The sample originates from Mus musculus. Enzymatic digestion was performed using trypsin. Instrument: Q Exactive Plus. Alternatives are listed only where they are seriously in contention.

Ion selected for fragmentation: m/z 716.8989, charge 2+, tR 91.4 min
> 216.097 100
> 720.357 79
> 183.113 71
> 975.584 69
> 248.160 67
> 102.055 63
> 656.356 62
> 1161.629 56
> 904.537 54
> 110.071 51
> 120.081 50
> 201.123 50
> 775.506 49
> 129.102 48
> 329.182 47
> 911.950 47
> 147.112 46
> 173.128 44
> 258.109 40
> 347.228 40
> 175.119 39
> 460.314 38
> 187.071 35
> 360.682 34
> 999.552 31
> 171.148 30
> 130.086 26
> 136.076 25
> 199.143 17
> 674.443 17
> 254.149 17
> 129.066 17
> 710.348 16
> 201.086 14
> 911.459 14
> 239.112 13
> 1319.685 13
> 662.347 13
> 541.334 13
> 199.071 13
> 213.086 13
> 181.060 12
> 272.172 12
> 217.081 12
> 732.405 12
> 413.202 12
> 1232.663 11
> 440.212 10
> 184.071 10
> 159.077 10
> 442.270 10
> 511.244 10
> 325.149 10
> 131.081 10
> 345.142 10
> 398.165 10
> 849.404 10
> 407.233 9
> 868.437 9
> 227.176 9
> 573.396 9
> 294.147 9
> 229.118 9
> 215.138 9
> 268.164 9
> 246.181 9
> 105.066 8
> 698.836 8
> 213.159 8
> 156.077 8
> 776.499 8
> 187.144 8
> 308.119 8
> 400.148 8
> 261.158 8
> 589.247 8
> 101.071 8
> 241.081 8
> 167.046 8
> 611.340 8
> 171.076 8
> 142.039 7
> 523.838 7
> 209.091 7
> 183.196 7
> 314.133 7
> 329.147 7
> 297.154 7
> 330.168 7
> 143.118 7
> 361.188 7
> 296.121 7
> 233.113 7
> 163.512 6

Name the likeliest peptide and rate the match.
LSAGEAETTLLVTK
Certainty: 99%
Other candidates: none

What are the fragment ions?
216.097 → internal-SAG
183.113 → b2-H2O
975.584 → y9
248.160 → y2
102.055 → E immonium
1161.629 → y11
904.537 → y8
201.123 → b2
129.102 → y1-H2O
329.182 → b4
147.112 → y1
173.128 → a2
258.109 → internal-AGE
347.228 → y3
460.314 → y4
130.086 → y1-NH3
674.443 → y6
254.149 → b3-H2O
1319.685 → y13
1232.663 → y12
440.212 → b5-H2O
511.244 → b6-H2O
345.142 → internal-SAGE
573.396 → y5
329.147 → internal-AGEA

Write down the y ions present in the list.
y1, y2, y3, y4, y5, y6, y8, y9, y11, y12 and y13.